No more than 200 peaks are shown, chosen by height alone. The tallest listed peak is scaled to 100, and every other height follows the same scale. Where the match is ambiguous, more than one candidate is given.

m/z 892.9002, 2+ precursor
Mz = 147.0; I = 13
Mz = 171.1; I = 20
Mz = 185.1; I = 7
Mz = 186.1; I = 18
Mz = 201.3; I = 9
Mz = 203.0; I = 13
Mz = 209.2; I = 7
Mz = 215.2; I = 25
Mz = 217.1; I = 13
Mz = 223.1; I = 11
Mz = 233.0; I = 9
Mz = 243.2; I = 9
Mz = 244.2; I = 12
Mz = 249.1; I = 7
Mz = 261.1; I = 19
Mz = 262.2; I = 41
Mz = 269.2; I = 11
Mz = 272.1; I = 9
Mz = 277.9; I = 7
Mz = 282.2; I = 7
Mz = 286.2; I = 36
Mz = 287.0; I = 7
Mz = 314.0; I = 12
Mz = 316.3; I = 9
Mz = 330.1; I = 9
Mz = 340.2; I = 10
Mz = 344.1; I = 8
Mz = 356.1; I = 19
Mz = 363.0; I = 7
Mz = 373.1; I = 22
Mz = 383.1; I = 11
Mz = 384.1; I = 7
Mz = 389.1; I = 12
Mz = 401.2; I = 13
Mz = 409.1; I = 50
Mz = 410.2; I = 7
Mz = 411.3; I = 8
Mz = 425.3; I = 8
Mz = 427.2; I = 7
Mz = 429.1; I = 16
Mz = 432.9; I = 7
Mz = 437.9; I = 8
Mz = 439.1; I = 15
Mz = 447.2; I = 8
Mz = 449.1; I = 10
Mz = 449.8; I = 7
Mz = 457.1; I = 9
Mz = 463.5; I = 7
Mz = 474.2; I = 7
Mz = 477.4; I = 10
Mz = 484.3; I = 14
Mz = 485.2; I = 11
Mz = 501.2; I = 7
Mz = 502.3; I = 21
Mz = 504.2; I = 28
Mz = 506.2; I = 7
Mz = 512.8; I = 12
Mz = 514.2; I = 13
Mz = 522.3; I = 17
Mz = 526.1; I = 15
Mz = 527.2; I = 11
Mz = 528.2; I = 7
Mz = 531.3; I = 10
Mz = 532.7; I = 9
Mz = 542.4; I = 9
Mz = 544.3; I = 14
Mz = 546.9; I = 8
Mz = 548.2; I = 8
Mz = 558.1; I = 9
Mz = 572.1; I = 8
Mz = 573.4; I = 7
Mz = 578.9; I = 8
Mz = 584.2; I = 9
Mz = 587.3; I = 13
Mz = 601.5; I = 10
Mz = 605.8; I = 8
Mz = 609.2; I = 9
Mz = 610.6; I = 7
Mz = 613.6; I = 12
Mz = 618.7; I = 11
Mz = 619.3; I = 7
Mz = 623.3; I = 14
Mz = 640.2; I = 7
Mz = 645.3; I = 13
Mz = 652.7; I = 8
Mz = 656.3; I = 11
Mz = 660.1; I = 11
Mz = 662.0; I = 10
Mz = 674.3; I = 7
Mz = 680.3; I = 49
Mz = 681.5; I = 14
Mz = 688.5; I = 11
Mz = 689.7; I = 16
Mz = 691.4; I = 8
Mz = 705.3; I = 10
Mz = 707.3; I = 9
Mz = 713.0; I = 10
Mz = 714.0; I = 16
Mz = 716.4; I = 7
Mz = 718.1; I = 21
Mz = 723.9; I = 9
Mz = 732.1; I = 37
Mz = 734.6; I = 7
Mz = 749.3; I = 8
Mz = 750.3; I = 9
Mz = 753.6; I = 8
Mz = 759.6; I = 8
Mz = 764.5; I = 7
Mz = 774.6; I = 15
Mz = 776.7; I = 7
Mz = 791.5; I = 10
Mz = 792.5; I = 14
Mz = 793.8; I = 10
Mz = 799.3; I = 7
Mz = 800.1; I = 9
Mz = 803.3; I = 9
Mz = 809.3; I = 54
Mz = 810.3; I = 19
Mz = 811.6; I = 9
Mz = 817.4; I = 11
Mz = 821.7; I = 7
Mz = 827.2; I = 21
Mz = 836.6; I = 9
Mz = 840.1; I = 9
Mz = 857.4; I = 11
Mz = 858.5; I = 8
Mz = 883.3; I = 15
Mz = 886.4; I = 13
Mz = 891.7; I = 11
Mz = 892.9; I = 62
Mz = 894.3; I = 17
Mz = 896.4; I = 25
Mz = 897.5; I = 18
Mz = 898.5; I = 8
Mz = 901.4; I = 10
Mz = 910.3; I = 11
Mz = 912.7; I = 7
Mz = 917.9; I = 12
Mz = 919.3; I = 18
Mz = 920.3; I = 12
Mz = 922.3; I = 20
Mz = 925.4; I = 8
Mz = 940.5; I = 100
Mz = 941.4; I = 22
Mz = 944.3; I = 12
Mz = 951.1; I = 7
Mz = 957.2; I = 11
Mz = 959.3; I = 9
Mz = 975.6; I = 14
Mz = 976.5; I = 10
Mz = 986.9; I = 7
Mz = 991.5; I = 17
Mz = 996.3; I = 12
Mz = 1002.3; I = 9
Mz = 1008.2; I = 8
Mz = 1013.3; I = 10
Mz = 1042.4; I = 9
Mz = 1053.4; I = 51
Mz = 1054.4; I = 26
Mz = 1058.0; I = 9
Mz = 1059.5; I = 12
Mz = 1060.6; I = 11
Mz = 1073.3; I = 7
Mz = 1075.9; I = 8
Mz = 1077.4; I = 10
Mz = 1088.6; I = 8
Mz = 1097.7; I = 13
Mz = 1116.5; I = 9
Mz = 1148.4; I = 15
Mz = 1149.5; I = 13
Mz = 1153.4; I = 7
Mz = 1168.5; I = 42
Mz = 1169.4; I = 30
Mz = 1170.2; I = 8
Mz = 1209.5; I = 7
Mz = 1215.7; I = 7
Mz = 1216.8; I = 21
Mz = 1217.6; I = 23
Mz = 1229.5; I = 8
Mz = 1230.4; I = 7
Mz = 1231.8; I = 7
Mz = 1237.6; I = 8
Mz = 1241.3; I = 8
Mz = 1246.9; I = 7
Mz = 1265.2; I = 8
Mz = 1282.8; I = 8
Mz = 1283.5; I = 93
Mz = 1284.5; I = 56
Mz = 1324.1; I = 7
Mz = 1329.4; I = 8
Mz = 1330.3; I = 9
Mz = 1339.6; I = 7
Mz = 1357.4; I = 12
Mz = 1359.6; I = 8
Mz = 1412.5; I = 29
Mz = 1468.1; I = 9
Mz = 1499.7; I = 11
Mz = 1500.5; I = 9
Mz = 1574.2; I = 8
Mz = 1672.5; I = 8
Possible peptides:
- LGDSEN(deam)DIMEGTIFDK 0.95
Intensity explained: 34% | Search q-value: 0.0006 | Protein match: Rubredoxin (HMPREF0389_01462, D6GTM4) | Protein's organism: Filifactor alocis | Neutral mass: 1783.786 Da | Stretches of unproven order: L1-G2
Fragment matches: y(1) (147.0) | y(2) (262.2) | y(3) (409.1) | y(4) (522.3) | y(5) (623.3) | y(6) (680.3) | y(7) (809.3) | y(8) (940.5) | y(9) (1053.4) | y(10) (1168.5) | y(11) (1283.5) | y(12) (1412.5) | y(13) (1499.7) | b(2) (171.1) | b(3) (286.2) | b(4) (373.1) | b(5) (502.3) | b(7) (732.1) | y(4)-H2O (504.2) | b(7)-H2O (714.0) | b(9)-NH3 (959.3) | a(5) (474.2) | y(3) iso1 (410.2) | y(7) iso1 (810.3) | y(8) iso1 (941.4) | y(9) iso1 (1054.4) | y(10) iso1 (1169.4) | y(11) iso1 (1284.5) | y(13) iso1 (1500.5)

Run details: Sample source (organism): Filifactor alocis. Protease: trypsin. MS2 spectra: HCD, acquired on Orbitrap Fusion. Fragment m/z values are accurate only to about 0.5.